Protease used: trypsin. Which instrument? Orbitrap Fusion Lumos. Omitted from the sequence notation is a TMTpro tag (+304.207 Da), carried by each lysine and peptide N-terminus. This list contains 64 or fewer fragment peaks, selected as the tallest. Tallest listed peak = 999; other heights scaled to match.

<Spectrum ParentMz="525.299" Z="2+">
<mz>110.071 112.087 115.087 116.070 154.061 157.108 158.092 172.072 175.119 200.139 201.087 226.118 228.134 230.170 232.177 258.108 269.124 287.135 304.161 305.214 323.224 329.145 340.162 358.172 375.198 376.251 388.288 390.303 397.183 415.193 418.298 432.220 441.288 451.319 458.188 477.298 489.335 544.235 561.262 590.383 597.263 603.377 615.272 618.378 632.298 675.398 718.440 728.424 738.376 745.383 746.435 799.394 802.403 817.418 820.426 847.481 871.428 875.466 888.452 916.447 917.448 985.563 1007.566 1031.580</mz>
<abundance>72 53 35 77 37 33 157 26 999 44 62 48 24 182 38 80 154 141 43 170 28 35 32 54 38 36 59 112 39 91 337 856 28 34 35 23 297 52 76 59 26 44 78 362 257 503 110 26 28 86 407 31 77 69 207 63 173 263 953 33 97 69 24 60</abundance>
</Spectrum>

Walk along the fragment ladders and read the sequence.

The 2+ precursor ion, m/z 525.299, has neutral mass 1048.583 Da.

y-ion series, C-terminus onward, starting at 19.018 (water plus a proton):
y1 175.119: +156.101 = R
y2 304.161: +129.042 = E
y3 375.198: +71.037 = A
y4 432.220: +57.022 = G
y5 561.262: +129.042 = E
y6 632.298: +71.036 = A
From the last y ion up to MH+: 417.29 = L/I with the terminal +304.21

Reading from the N-terminal end, the b series starts at a proton (1.007):
b1 418.298: +417.291 = L/I with the terminal +304.21
b2 489.335: +71.037 = A
b3 618.378: +129.043 = E
b4 675.398: +57.020 = G
b5 746.435: +71.037 = A
Delta mass, final b ion to full peptide (MH+ minus water): 285.15 = possibly E + R, or V + W (order not shown)

Match: LAEGAER, calculated mass 1048.584 Da. These steps cannot tell L from I.

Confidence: very high
Assigned peaks:
112.09: imm. R-NH3
157.11: y1-H2O
158.09: y1-NH3
175.12: y1
201.09: internal AE
258.11: internal AEG
287.14: y2-NH3
304.16: y2
305.21: cleaved tag
329.15: internal AEGA
358.17: y3-NH3
375.20: y3
390.30: a1
415.19: y4-NH3
418.30: b1
432.22: y4
489.34: b2
544.24: y5-NH3
561.26: y5
590.38: a3
615.27: y6-NH3
618.38: b3
632.30: y6
675.40: b4
718.44: a5
728.42: b5-H2O
746.44: b5